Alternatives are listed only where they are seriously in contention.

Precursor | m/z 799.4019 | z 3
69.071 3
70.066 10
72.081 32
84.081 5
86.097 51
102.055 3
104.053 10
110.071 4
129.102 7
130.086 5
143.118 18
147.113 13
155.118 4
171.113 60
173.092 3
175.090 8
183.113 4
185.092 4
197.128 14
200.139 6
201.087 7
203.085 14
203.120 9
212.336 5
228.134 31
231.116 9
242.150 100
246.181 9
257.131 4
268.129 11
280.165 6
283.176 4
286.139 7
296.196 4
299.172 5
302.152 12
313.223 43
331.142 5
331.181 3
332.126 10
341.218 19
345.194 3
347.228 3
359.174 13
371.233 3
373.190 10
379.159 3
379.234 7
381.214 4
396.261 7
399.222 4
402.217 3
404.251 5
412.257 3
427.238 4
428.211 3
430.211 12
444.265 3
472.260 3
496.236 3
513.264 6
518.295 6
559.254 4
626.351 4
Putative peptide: IGAVMAEPSTINIHENAENGTVK with an M+1 precursor (confidence 0.75); else anything else (confidence 0.25)
Neutral mass: 2395.184 Da (M+1 peak)
Fragment ions: imm. P (70.066); imm. V (72.081); imm. K-NH3 (84.081); imm. L/I (86.097); imm. E (102.055); imm. M (104.053); imm. H (110.071); y1-H2O (129.102); y1-NH3 (130.086); a2 (143.118); y1 (147.113); b2 (171.113); int(AE-CO) (173.092); int(MA-CO) (175.090); int(PS) (185.092); int(IN-CO) (200.139); int(AE) (201.087); int(MA) (203.085); int(VM-CO) (203.120); int(IN) (228.134); int(VM) (231.116); b3 (242.150); y2 (246.181); int(PST-H2O) (268.129); int(PST) (286.139); int(AVM) (302.152); a4 (313.223); int(MAE) (332.126); b4 (341.218); y3 (347.228); int(GAVM) (359.174); int(AVMA) (373.190); int(PSTI) (399.222); y4 (404.251); a5 (444.265); b5 (472.260); int(PSTIN) (513.264); y5 (518.295); int(PSTINI) (626.351)

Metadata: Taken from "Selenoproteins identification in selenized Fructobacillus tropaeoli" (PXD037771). The sample material stems from Fructobacillus tropaeoli. Conditions of this sample: strain: CRL 2034; material: cell-free extract; medium: MRSf; time: 24 h growth; extract: size-exclusion chromatography selenium peak fraction, trypsin digest. Enzymatic digestion was performed using trypsin. Acquired on Q Exactive HF with HCD.